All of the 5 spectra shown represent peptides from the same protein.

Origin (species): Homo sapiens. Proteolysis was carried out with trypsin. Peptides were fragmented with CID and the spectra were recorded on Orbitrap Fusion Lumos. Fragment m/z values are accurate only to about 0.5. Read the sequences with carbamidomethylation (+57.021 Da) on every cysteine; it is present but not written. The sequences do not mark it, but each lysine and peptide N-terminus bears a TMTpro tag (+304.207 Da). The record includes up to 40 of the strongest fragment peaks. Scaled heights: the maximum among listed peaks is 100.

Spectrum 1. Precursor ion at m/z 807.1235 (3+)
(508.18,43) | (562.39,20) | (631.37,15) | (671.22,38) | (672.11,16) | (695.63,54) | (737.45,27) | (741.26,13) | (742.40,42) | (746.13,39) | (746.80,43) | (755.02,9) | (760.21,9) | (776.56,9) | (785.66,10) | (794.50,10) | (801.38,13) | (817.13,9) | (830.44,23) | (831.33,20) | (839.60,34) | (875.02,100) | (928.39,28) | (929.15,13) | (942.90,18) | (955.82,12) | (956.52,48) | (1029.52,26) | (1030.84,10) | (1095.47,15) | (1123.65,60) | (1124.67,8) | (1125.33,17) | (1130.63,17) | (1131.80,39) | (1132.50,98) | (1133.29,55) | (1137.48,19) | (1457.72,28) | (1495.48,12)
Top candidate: QKASTHETWAYGK (0.99)
Peak annotations: {"y2": 508.18, "y3": 671.22, "y5": 928.39, "y6": 1029.52, "b6(2+)": 631.37, "b7(2+)": 695.63, "b8(2+)": 746.80, "b9(2+)": 839.60, "b10(2+)": 875.02, "b11(2+)": 956.52, "b8-H2O(2+)": 737.45, "b9-H2O(2+)": 830.44, "y4 or y10(2+)": 742.40, "precursor-H2O(3+)": 801.38, "y3 13C": 672.11}

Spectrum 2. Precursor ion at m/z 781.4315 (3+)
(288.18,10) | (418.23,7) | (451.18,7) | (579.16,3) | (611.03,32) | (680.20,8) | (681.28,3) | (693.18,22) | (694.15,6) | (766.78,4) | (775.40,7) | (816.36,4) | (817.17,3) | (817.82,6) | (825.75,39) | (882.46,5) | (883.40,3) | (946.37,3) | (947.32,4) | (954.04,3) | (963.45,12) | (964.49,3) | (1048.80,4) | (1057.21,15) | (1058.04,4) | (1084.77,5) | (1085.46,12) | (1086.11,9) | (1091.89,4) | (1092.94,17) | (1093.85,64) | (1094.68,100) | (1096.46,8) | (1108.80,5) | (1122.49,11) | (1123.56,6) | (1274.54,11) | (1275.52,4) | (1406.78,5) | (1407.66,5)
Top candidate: ICDQWDRLGTLTQK (0.99)
Peak annotations: {"y1": 451.18, "y2": 579.16, "y3": 680.20, "y8(2+)": 611.03, "y11(2+)": 825.75, "y13(2+)": 963.45, "b1": 418.23, "b3": 693.18, "b6": 1122.49, "b12(2+)": 882.46, "b13(2+)": 946.37, "y11-H2O(2+)": 816.36, "y13-H2O(2+)": 954.04, "y3 13C": 681.28, "b3 13C": 694.15, "b6 13C": 1123.56}

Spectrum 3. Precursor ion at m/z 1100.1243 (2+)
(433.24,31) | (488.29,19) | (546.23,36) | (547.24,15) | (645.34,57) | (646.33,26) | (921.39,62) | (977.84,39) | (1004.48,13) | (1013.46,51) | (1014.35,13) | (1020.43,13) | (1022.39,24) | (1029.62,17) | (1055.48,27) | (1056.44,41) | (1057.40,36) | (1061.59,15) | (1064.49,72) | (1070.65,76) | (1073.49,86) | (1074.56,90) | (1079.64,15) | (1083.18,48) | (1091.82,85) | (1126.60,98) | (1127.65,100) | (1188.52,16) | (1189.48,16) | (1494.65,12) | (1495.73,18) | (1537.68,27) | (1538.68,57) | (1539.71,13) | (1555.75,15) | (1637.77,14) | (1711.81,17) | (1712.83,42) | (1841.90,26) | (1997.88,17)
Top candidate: QLVPIRDQSLQEELAR (0.99)
Peak annotations: {"y4": 488.29, "y9": 1073.49, "y10": 1188.52, "b1": 433.24, "b2": 546.23, "b3": 645.34, "b7": 1126.60, "b12": 1711.81, "b13(2+)": 921.39, "b15(2+)": 1013.46, "y9-H2O": 1055.48, "y9-NH3": 1056.44, "y13-NH3": 1537.68, "b2 13C": 547.24, "b3 13C": 646.33}

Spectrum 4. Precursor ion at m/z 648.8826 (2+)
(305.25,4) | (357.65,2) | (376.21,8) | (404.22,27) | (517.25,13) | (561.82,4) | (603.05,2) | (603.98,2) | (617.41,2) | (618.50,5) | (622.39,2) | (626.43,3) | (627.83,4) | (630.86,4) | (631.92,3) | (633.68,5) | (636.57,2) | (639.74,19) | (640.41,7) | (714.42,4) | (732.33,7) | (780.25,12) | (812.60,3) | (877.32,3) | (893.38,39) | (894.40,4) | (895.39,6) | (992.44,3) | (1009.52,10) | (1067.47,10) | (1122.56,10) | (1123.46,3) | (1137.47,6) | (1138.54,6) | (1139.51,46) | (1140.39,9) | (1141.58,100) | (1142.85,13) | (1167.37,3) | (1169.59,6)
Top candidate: VIQSYNIR (0.99)
Peak annotations: {"y6": 780.25, "y7": 893.38, "b1": 404.22, "b2": 517.25, "b4": 732.33, "b5": 895.39, "b6": 1009.52, "b7": 1122.56, "b4-H2O": 714.42, "b5-H2O": 877.32, "b6-NH3": 992.44, "a1": 376.21, "a3": 617.41, "precursor-H2O(2+)": 639.74, "y7 13C": 894.40, "b7 13C": 1123.46}

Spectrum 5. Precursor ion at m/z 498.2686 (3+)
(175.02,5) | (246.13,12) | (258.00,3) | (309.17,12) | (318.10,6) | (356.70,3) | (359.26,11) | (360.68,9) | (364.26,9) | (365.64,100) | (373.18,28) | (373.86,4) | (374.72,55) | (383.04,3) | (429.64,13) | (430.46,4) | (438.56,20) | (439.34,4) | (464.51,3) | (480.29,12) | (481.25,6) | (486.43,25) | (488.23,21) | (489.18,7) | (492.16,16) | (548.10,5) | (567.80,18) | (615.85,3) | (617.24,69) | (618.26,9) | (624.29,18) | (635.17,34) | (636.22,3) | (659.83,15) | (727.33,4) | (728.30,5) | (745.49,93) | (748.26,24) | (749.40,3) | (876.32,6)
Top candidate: DQSLQEELAR (0.99)
Peak annotations: {"y1": 175.02, "y2": 246.13, "y3": 359.26, "y4": 488.23, "y5": 617.24, "y5(2+)": 309.17, "y6": 745.49, "y6(2+)": 373.18, "b2": 548.10, "b3": 635.17, "b4": 748.26, "b4(2+)": 374.72, "b5": 876.32, "b5(2+)": 438.56, "b7(2+)": 567.80, "b8(2+)": 624.29, "b9(2+)": 659.83, "y6-H2O": 727.33, "y6-NH3": 728.30, "y6-H2O(2+)": 364.26, "y7(2+) or b5-H2O(2+)": 429.64, "precursor-H2O(3+)": 492.16, "y4 13C": 489.18, "b3 13C": 636.22, "b4 13C": 749.40}

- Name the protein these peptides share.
  Alpha-actinin-2 (ACTN2, P35609).

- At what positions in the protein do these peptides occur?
  QKASTHETWAYGK (408-420), ICDQWDRLGTLTQK (486-499), VIQSYNIR (585-592), QLVPIRDQSLQEELAR (616-631), DQSLQEELAR (622-631).

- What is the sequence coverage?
  That is 51 of 894 residues, so 6%.